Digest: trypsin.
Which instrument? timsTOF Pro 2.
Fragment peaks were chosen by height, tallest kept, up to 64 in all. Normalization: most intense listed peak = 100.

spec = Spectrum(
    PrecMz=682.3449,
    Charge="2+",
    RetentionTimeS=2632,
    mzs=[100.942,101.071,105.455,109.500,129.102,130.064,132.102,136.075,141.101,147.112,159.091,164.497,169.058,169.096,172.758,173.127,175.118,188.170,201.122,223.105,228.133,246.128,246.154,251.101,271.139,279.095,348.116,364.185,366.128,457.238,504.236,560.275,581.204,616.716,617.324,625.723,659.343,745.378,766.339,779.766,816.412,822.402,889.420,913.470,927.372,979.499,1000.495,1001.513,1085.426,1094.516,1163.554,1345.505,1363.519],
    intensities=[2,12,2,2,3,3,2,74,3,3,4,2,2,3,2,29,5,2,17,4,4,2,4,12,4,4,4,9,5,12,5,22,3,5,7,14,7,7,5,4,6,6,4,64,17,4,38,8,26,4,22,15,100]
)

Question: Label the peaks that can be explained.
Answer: imm(Q) (101.071) | imm(Y) (136.075) | int(PA-CO) (141.101) | int(PA) (169.096) | a2 (173.127) | y1 (175.118) | b2 (201.122) | int(YS-CO) (223.105) | int(YS) (251.101) | b3 (364.185) | y8 2+ (457.238) | y4 (504.236) | y5 (617.324) | y6 (745.378) | y7 (816.412) | y8 (913.470) | y9 (1000.495) | y10 (1163.554)

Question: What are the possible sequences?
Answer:
1) SLYSPAQIEAER	confident

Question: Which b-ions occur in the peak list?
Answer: b2 and b3.

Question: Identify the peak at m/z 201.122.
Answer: Identity of m/z 201.122: b2 - the first 2 residues (SL), charge 1+.